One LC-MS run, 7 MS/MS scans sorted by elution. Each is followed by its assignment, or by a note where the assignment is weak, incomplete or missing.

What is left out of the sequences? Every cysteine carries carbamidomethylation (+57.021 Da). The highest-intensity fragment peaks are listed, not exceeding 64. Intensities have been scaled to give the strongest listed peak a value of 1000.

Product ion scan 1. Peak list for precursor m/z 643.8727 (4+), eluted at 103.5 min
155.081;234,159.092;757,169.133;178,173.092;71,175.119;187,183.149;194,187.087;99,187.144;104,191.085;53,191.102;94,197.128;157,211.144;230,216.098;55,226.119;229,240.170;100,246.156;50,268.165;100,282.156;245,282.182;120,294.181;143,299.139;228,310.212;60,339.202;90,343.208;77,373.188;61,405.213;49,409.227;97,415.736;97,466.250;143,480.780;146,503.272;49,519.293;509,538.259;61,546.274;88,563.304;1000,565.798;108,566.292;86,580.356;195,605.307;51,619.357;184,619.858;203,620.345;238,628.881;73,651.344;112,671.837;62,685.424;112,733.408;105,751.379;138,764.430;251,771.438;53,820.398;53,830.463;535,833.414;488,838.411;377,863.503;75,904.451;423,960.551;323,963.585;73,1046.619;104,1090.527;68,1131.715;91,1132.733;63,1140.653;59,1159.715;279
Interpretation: LPLAAMRPLPVPLAGSSAPGIPGPHR
Chance of being right: 90%
Theoretical neutral mass: 2571.4472 Da
Precursor mass error: +5.6 ppm
Order taken from the database: L1-P2, L3-L9, P10-V11, A14-A18, G20-I21, P24-H25
Annotation:
155.081;234 "n/a",159.092;757 "n/a",169.133;178 "n/a",173.092;71 "n/a",175.119;187 "y1",183.149;194 "a2",187.087;99 "n/a",187.144;104 "n/a",191.085;53 "n/a",191.102;94 "n/a",197.128;157 "n/a",211.144;230 "b2",216.098;55 "int(AGS)",226.119;229 "int(APG)",240.170;100 "n/a",246.156;50 "n/a",268.165;100 "int(PGI)",282.156;245 "y5^2",282.182;120 "int(PLA)",294.181;143 "n/a",299.139;228 "n/a",310.212;60 "int(LPV)",339.202;90 "int(PLAG)",343.208;77 "n/a",373.188;61 "n/a",405.213;49 "n/a",409.227;97 "y3",415.736;97 "y8^2",466.250;143 "y4",480.780;146 "n/a",503.272;49 "n/a",519.293;509 "n/a",538.259;61 "n/a",546.274;88 "y5-17",563.304;1000 "y5",565.798;108 "n/a",566.292;86 "n/a",580.356;195 "b11^2",605.307;51 "n/a",619.357;184 "n/a",619.858;203 "n/a",620.345;238 "n/a",628.881;73 "b12^2",651.344;112 "n/a",671.837;62 "n/a",685.424;112 "b13^2",733.408;105 "y7",751.379;138 "n/a",764.430;251 "n/a",771.438;53 "n/a",820.398;53 "n/a",830.463;535 "y8",833.414;488 "n/a",838.411;377 "n/a",863.503;75 "n/a",904.451;423 "n/a",960.551;323 "n/a",963.585;73 "b9",1046.619;104 "n/a",1090.527;68 "n/a",1131.715;91 "n/a",1132.733;63 "n/a",1140.653;59 "n/a",1159.715;279 "n/a"
Likely also present: LDRYLGDAWSMTPQFK, 3+, precursor 643.32. Ions: y2 294.181, y4 519.293, y6 751.379, b7 833.414, y7 838.411, b8 904.451, b9 1090.527

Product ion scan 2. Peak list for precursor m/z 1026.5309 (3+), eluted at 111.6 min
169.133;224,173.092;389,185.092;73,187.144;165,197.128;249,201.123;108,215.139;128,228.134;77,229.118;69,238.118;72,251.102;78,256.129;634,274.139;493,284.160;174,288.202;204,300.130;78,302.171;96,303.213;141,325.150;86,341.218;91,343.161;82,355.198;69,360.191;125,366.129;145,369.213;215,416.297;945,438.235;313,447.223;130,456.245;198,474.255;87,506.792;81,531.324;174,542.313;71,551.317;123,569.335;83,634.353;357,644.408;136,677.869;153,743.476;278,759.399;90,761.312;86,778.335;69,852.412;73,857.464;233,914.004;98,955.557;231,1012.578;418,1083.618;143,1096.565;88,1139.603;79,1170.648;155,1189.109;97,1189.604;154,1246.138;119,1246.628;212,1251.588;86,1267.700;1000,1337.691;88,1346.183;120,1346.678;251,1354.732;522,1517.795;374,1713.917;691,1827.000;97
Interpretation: TATLSLNGQSYDLPVYSPSAGPDVIDIRK
Chance of being right: 99%
Theoretical neutral mass: 3076.5717 Da
Precursor mass error: -0.3 ppm
Order taken from the database: T1-A2, L6-N7, G8-Q9, S10-D12, P14-V15, P22-D23, R28-K29
Annotation:
169.133;224 "int(PV-28)",173.092;389 "b2",185.092;73 "int(SP)",187.144;165 "int(TL-28)",197.128;249 "int(PV)",201.123;108 "int(LS)",215.139;128 "int(TL)",228.134;77 "int(LN)",229.118;69 "int(DL)",238.118;72 "n/a",251.102;78 "int(SY)",256.129;634 "b3-18",274.139;493 "b3",284.160;174 "int(TLS-18)",288.202;204 "n/a",300.130;78 "int(NGQ)",302.171;96 "int(TLS)",303.213;141 "y2",325.150;86 "n/a",341.218;91 "n/a",343.161;82 "int(SPSA)",355.198;69 "n/a",360.191;125 "int(PVY)",366.129;145 "int(SYD)",369.213;215 "b4-18",416.297;945 "y3",438.235;313 "n/a",447.223;130 "int(PVYS)",456.245;198 "b5-18",474.255;87 "b5",506.792;81 "y9^2",531.324;174 "y4",542.313;71 "y10^2",551.317;123 "n/a",569.335;83 "b6-18",634.353;357 "y12^2",644.408;136 "y5",677.869;153 "y13^2",743.476;278 "y6",759.399;90 "y14^2",761.312;86 "n/a",778.335;69 "n/a",852.412;73 "n/a",857.464;233 "y16^2",914.004;98 "y17^2",955.557;231 "y8",1012.578;418 "y9",1083.618;143 "y10",1096.565;88 "y20^2",1139.603;79 "n/a",1170.648;155 "y11",1189.109;97 "y22^2",1189.604;154 "y22^2 M+1",1246.138;119 "n/a",1246.628;212 "n/a",1251.588;86 "b12",1267.700;1000 "y12",1337.691;88 "n/a",1346.183;120 "y25^2",1346.678;251 "y25^2 M+1",1354.732;522 "y13",1517.795;374 "y14",1713.917;691 "y16",1827.000;97 "y17"

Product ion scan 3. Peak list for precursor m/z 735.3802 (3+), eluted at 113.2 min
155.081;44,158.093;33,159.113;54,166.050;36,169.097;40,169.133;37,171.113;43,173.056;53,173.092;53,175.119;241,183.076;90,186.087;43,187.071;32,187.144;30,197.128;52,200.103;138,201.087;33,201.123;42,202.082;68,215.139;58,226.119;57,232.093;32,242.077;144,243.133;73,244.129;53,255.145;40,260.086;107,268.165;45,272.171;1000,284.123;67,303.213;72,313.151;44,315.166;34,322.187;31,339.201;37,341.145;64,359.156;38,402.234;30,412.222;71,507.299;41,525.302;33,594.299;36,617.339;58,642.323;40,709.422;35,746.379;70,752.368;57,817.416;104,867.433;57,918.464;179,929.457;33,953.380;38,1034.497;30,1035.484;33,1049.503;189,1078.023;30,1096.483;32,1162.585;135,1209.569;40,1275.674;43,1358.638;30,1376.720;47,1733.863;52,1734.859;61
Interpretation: AQPADKILALMQMYKDDPR
Chance of being right: 60%
Annotation:
155.081;44 "n/a",158.093;33 "y1-17",159.113;54 "n/a",166.050;36 "n/a",169.097;40 "n/a",169.133;37 "n/a",171.113;43 "n/a",173.056;53 "n/a",173.092;53 "n/a",175.119;241 "y1",183.076;90 "b2-17",186.087;43 "n/a",187.071;32 "n/a",187.144;30 "n/a",197.128;52 "n/a",200.103;138 "b2",201.087;33 "n/a",201.123;42 "n/a",202.082;68 "n/a",215.139;58 "n/a",226.119;57 "n/a",232.093;32 "n/a",242.077;144 "n/a",243.133;73 "n/a",244.129;53 "n/a",255.145;40 "y2-17",260.086;107 "n/a",268.165;45 "n/a",272.171;1000 "y2",284.123;67 "int(PAD)",303.213;72 "n/a",313.151;44 "n/a",315.166;34 "int(ADK)",322.187;31 "n/a",339.201;37 "n/a",341.145;64 "n/a",359.156;38 "int(KDD)",402.234;30 "n/a",412.222;71 "int(PADK)",507.299;41 "n/a",525.302;33 "int(PADKI)",594.299;36 "b6-17",617.339;58 "n/a",642.323;40 "n/a",709.422;35 "n/a",746.379;70 "n/a",752.368;57 "n/a",817.416;104 "n/a",867.433;57 "n/a",918.464;179 "n/a",929.457;33 "n/a",953.380;38 "n/a",1034.497;30 "n/a",1035.484;33 "n/a",1049.503;189 "n/a",1078.023;30 "n/a",1096.483;32 "n/a",1162.585;135 "n/a",1209.569;40 "n/a",1275.674;43 "n/a",1358.638;30 "n/a",1376.720;47 "n/a",1733.863;52 "n/a",1734.859;61 "n/a"

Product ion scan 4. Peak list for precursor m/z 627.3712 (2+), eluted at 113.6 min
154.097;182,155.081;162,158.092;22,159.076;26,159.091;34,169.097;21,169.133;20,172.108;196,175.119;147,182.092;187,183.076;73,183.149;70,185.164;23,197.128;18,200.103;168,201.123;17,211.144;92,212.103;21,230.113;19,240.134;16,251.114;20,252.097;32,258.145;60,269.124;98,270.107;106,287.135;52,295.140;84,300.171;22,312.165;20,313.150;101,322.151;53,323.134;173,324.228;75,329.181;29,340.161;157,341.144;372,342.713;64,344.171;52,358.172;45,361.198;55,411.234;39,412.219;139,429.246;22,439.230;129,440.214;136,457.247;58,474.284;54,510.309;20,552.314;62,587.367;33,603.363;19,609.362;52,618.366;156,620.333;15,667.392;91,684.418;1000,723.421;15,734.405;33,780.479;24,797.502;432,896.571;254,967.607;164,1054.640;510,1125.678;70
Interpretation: QASAVIPLLWR
Chance of being right: 99%
Theoretical neutral mass: 1252.7292 Da
Precursor mass error: -1.1 ppm
Order taken from the database: none
Annotation:
154.097;182 "n/a",155.081;162 "n/a",158.092;22 "y1-17",159.076;26 "int(AS)",159.091;34 "Imm-W",169.097;21 "n/a",169.133;20 "n/a",172.108;196 "a2",175.119;147 "y1",182.092;187 "b2-18",183.076;73 "b2-17",183.149;70 "int(IP-28)",185.164;23 "n/a",197.128;18 "n/a",200.103;168 "b2",201.123;17 "n/a",211.144;92 "int(IP)",212.103;21 "int(ASA-18)",230.113;19 "int(ASA)",240.134;16 "int(SAV-18)",251.114;20 "n/a",252.097;32 "n/a",258.145;60 "int(SAV)",269.124;98 "b3-18",270.107;106 "b3-17",287.135;52 "b3",295.140;84 "n/a",300.171;22 "int(LW)",312.165;20 "n/a",313.150;101 "n/a",322.151;53 "n/a",323.134;173 "n/a",324.228;75 "int(IPL)",329.181;29 "int(ASAV)",340.161;157 "b4-18",341.144;372 "b4-17",342.713;64 "y5^2",344.171;52 "y2-17",358.172;45 "b4",361.198;55 "y2",411.234;39 "n/a",412.219;139 "n/a",429.246;22 "n/a",439.230;129 "b5-18",440.214;136 "b5-17",457.247;58 "n/a",474.284;54 "y3",510.309;20 "int(PLLW)",552.314;62 "b6-18",587.367;33 "y4",603.363;19 "n/a",609.362;52 "n/a",618.366;156 "precursor-18^2",620.333;15 "n/a",667.392;91 "y5-17",684.418;1000 "y5",723.421;15 "n/a",734.405;33 "n/a",780.479;24 "y6-17",797.502;432 "y6",896.571;254 "y7",967.607;164 "y8",1054.640;510 "y9",1125.678;70 "y10"

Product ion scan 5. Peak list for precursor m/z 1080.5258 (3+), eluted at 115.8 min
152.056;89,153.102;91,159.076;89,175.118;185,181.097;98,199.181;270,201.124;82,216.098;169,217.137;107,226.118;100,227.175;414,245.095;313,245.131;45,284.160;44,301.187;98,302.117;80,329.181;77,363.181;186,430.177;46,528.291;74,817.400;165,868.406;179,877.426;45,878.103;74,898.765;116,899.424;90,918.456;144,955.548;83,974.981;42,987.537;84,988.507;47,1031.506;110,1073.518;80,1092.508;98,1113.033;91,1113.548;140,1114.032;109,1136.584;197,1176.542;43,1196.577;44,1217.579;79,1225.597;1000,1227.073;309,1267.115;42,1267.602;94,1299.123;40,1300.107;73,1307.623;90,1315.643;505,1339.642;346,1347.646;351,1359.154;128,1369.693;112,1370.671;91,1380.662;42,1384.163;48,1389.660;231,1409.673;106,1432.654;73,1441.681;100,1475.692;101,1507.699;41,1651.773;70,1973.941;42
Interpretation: LLMTSPM[+15.9949]PQYNLVGTGAPRDELAEFEGMR
Chance of being right: 90%
Theoretical neutral mass: 3238.5461 Da
Precursor mass error: +2.9 ppm
Order taken from the database: T4-S5, P8-Q9, N11-V13, G14-E26, G27-M28
Annotation:
152.056;89 "n/a",153.102;91 "n/a",159.076;89 "n/a",175.118;185 "y1",181.097;98 "n/a",199.181;270 "a2",201.124;82 "n/a",216.098;169 "int(GTG)",217.137;107 "n/a",226.118;100 "int(GAP)",227.175;414 "b2",245.095;313 "n/a",245.131;45 "n/a",284.160;44 "n/a",301.187;98 "n/a",302.117;80 "n/a",329.181;77 "n/a",363.181;186 "y3",430.177;46 "n/a",528.291;74 "b5-18",817.400;165 "n/a",868.406;179 "y16^2",877.426;45 "n/a",878.103;74 "n/a",898.765;116 "n/a",899.424;90 "n/a",918.456;144 "n/a",955.548;83 "n/a",974.981;42 "n/a",987.537;84 "n/a",988.507;47 "n/a",1031.506;110 "y19^2",1073.518;80 "n/a",1092.508;98 "n/a",1113.033;91 "y20^2",1113.548;140 "n/a",1114.032;109 "n/a",1136.584;197 "n/a",1176.542;43 "n/a",1196.577;44 "n/a",1217.579;79 "n/a",1225.597;1000 "y22^2",1227.073;309 "n/a",1267.115;42 "y23-64^2",1267.602;94 "n/a",1299.123;40 "y23^2",1300.107;73 "n/a",1307.623;90 "n/a",1315.643;505 "y24-64^2",1339.642;346 "n/a",1347.646;351 "y24^2",1359.154;128 "n/a",1369.693;112 "n/a",1370.671;91 "n/a",1380.662;42 "n/a",1384.163;48 "n/a",1389.660;231 "n/a",1409.673;106 "y26-64^2",1432.654;73 "y12-17",1441.681;100 "y26^2",1475.692;101 "n/a",1507.699;41 "n/a",1651.773;70 "n/a",1973.941;42 "n/a"

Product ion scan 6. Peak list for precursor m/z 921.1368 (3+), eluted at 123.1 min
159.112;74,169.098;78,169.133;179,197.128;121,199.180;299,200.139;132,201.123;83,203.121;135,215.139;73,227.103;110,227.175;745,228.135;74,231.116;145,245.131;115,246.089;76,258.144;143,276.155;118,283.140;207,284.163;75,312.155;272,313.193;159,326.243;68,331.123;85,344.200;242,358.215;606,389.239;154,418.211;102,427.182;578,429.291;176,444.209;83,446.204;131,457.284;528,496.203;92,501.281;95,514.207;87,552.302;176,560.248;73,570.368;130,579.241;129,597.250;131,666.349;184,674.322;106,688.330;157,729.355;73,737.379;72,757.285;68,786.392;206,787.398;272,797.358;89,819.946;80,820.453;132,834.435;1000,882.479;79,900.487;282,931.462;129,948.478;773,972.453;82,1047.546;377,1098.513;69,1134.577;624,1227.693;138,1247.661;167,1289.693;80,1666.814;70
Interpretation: ILMVISDGAPVDDSTLSVNPANYLEK
Chance of being right: 99%
Theoretical neutral mass: 2760.3892 Da
Precursor mass error: -0.2 ppm
Order taken from the database: S6-A9, P10-T15, E25-K26
Annotation:
159.112;74 "n/a",169.098;78 "int(AP)",169.133;179 "int(PV-28)",197.128;121 "int(PV)",199.180;299 "a2",200.139;132 "n/a",201.123;83 "int(IS)",203.121;135 "int(MV-28)",215.139;73 "int(TL)",227.103;110 "n/a",227.175;745 "b2",228.135;74 "n/a",231.116;145 "int(MV)",245.131;115 "int(LM)",246.089;76 "n/a",258.144;143 "y2-18",276.155;118 "y2",283.140;207 "int(NPA)",284.163;75 "n/a",312.155;272 "int(PVD)",313.193;159 "n/a",326.243;68 "n/a",331.123;85 "int(SDGA)",344.200;242 "int(LMV)",358.215;606 "b3",389.239;154 "y3",418.211;102 "n/a",427.182;578 "int(PVDD)",429.291;176 "a4",444.209;83 "n/a",446.204;131 "int(PANY)",457.284;528 "b4",496.203;92 "n/a",501.281;95 "n/a",514.207;87 "n/a",552.302;176 "y4",560.248;73 "n/a",570.368;130 "b5",579.241;129 "n/a",597.250;131 "n/a",666.349;184 "y5",674.322;106 "n/a",688.330;157 "int(PANYLE)",729.355;73 "n/a",737.379;72 "y6",757.285;68 "n/a",786.392;206 "n/a",787.398;272 "n/a",797.358;89 "n/a",819.946;80 "n/a",820.453;132 "n/a",834.435;1000 "y7",882.479;79 "b9-18",900.487;282 "b9",931.462;129 "y17^2",948.478;773 "y8",972.453;82 "n/a",1047.546;377 "y9",1098.513;69 "n/a",1134.577;624 "y10",1227.693;138 "n/a",1247.661;167 "y11",1289.693;80 "n/a",1666.814;70 "n/a"

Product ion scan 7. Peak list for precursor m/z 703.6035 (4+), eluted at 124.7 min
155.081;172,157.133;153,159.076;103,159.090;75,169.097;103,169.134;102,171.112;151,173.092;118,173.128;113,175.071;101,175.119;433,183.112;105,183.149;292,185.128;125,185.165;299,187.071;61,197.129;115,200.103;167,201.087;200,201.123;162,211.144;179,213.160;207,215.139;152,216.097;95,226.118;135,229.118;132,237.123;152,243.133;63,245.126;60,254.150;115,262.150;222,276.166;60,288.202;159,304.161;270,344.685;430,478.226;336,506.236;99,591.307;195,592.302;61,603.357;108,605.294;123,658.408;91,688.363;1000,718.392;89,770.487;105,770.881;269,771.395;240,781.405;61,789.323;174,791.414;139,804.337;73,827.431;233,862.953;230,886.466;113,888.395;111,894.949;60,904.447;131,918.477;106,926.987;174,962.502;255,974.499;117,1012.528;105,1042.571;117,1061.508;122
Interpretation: SSLDDAEAVAQALGVRYDYVPISESR
Chance of being right: 90%
Theoretical neutral mass: 2810.3723 Da
Precursor mass error: +4.5 ppm
Order taken from the database: L3-A8, G14-V20, S23-E24
Annotation:
155.081;172 "n/a",157.133;153 "int(AL-28)",159.076;103 "int(DA-28)",159.090;75 "n/a",169.097;103 "n/a",169.134;102 "int(VP-28)",171.112;151 "int(AV)",173.092;118 "int(AE-28)",173.128;113 "int(SL-28)",175.071;101 "b2",175.119;433 "y1",183.112;105 "int(SL-18)",183.149;292 "int(PI-28)",185.128;125 "int(AL)",185.165;299 "n/a",187.071;61 "int(DA)",197.129;115 "int(VP)",200.103;167 "int(AQ)",201.087;200 "int(AE)",201.123;162 "int(SL)",211.144;179 "int(PI)",213.160;207 "n/a",215.139;152 "n/a",216.097;95 "n/a",226.118;135 "n/a",229.118;132 "int(LD)",237.123;152 "n/a",243.133;63 "n/a",245.126;60 "y2-17",254.150;115 "n/a",262.150;222 "y2",276.166;60 "n/a",288.202;159 "n/a",304.161;270 "n/a",344.685;430 "y6^2",478.226;336 "y4",506.236;99 "n/a",591.307;195 "y5",592.302;61 "n/a",603.357;108 "n/a",605.294;123 "n/a",658.408;91 "n/a",688.363;1000 "y6",718.392;89 "n/a",770.487;105 "n/a",770.881;269 "y13^2",771.395;240 "n/a",781.405;61 "n/a",789.323;174 "b8",791.414;139 "n/a",804.337;73 "n/a",827.431;233 "y14^2",862.953;230 "y15^2",886.466;113 "n/a",888.395;111 "b9",894.949;60 "n/a",904.447;131 "n/a",918.477;106 "y16-17^2",926.987;174 "y16^2",962.502;255 "y17^2",974.499;117 "n/a",1012.528;105 "n/a",1042.571;117 "n/a",1061.508;122 "n/a"

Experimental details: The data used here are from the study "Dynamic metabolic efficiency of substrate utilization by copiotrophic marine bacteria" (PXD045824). Species in the dataset: Alteromonas macleodii and Ruegeria pomeroyi DSS-3. Recorded for this sample: strain: DSS-3; material: cells; medium: glucose + acetate. The digestion used trypsin. Tandem mass spectra were obtained on Orbitrap Fusion.